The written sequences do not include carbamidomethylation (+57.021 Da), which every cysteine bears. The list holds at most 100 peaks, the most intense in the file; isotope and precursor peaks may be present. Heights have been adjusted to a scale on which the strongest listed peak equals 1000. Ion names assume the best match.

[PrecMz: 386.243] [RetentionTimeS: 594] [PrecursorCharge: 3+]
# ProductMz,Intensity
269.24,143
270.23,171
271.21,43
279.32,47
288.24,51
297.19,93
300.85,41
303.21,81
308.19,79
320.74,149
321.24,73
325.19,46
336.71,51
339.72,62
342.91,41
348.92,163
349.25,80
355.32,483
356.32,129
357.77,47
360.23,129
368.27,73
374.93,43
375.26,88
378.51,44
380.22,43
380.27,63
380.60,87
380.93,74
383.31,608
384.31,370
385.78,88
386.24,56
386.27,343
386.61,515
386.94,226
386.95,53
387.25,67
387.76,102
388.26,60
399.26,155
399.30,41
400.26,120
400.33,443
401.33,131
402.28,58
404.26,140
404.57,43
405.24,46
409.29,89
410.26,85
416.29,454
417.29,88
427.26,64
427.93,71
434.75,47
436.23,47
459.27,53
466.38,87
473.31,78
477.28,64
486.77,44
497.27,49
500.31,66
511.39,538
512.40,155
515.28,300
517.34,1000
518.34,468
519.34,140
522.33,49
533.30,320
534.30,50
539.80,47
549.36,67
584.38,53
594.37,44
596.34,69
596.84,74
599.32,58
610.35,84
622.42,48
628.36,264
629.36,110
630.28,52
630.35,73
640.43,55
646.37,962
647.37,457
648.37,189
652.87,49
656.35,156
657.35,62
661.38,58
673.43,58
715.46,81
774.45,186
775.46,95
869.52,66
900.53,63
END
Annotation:
288.24 → y2
416.29 → y3
517.34 → y4
646.37 → y5
774.45 → y6
270.23 → b2
383.31 → b3
511.39 → b4
640.43 → b5
320.74 → b5(2+)
869.52 → b7
399.26 → y3-NH3
628.36 → y5-H2O
355.32 → a3
380.60 → parent-H2O(3+)
417.29 → y3 M+1
512.40 → b4 M+1
518.34 → y4 M+1
629.36 → y5-H2O M+1
647.37 → y5 M+1
775.46 → y6 M+1
Proposed peptides:
1. RIIKETQRL - 99%
Formula: C50H93N17O14
Calculated monoisotopic mass: 1155.7088 Da
Intensity explained: 46%
Cleavages seen: 6 of 8
Observed mass: 1155.707 Da
Residues the ladder does not order: R1-I2, R8-L9

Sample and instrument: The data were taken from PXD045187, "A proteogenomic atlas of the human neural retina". Taxon: Homo sapiens. Experimental condition: material: neural retina; clinical group: healthy (no visual impairment). Digested with chymotrypsin. Run on timsTOF Pro 2. Fragment masses are of low resolution, good to about 0.5 m/z.